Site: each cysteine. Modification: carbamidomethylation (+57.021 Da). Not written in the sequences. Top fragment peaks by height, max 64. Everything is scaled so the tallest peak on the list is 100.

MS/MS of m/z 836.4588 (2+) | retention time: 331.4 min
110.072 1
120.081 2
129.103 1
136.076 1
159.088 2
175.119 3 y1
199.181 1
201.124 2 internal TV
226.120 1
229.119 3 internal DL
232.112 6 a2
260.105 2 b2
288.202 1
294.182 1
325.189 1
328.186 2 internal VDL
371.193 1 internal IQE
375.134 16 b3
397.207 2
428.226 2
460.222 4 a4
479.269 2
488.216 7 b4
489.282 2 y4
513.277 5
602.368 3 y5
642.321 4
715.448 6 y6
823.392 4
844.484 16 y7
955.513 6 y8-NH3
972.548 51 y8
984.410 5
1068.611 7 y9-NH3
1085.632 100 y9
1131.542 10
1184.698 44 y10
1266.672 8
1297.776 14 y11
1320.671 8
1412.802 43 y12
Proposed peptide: CVDLVIQELINTVR
P(correct): 0.99
Molecular formula: C72H126N20O23S
Calculated monoisotopic mass: 1670.9025 Da
Error: +0.3 ppm
Explained intensity: 84%
Bond coverage: 10 of 13
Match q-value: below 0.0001
From protein: Dynamin-2 (DNM2, P50570)
Protein positions: 427-440
Protein's organism: Homo sapiens

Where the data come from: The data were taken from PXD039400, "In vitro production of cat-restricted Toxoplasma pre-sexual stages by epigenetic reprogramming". Species in the dataset: Homo sapiens and Toxoplasma gondii RH. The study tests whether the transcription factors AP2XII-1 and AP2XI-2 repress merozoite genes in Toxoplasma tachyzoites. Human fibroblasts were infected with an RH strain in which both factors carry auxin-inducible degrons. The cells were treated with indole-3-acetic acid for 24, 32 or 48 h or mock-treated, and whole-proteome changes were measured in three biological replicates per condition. Conditions of this sample: strain: RH AP2XII-1 mAID / AP2XI-2 mAID; material: infected human foreskin fibroblast cells; genotype: AP2XII-1 and AP2XI-2 conditional double knockdown (auxin-inducible degron); treatment: indole-3-acetic acid (AP2 depletion); time: 48 h; medium: DMEM with 10% fetal bovine serum. For digestion, trypsin was used. The mass spectrometer was Q Exactive HF.